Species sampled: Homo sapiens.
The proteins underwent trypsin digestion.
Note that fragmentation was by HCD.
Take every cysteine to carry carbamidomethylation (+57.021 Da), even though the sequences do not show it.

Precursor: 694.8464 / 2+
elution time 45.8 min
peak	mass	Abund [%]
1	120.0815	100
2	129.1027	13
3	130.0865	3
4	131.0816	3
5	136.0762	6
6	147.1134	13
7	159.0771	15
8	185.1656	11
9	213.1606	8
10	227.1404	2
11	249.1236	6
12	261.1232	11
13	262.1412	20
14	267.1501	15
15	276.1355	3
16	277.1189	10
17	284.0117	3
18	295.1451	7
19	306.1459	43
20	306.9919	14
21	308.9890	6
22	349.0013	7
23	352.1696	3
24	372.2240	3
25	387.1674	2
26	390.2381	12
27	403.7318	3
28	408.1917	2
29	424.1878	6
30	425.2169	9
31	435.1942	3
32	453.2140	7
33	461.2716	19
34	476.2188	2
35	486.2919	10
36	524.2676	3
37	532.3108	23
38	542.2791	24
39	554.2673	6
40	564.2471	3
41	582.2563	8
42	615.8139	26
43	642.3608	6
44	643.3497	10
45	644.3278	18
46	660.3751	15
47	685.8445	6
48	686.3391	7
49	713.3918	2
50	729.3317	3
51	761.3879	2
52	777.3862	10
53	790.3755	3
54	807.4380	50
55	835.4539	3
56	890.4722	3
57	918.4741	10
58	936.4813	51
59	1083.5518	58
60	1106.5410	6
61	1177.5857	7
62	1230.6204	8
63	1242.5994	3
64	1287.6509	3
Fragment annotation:
147.11  y1
262.14  y2
390.24  y3
461.27  y4
532.31  y5
660.38  y6
807.44  y7
936.48  y8
1083.55  y9
542.28  y9 2+
1230.62  y10
615.81  y10 2+
1287.65  y11
644.33  y11 2+
159.08  b2
306.15  b3
453.21  b4
582.26  b5
729.33  b6
129.10  y1-H2O
130.09  y1-NH3
372.22  y3-H2O
642.36  y6-H2O
643.35  y6-NH3
918.47  y8-H2O
564.25  b5-H2O
131.08  a2
425.22  a4
554.27  a5
685.84  p-H2O 2+
686.34  p-NH3 2+
249.12  int FE-CO
267.15  int FF-CO
276.14  int FQ
277.12  int FE
295.15  int FF
352.17  int GFF
424.19  int FFE
476.22  int EFQA
120.08  immonium F
Peptide matches:
1. TGFFEFQAAKDK: near certain, 99%
Monoisotopic mass: 1387.6772 Da
Backbone bonds with an ion: 11 of 11
Taxon: Homo sapiens
Observed mass: 1387.678 Da
Order not fixed by the main ion series: none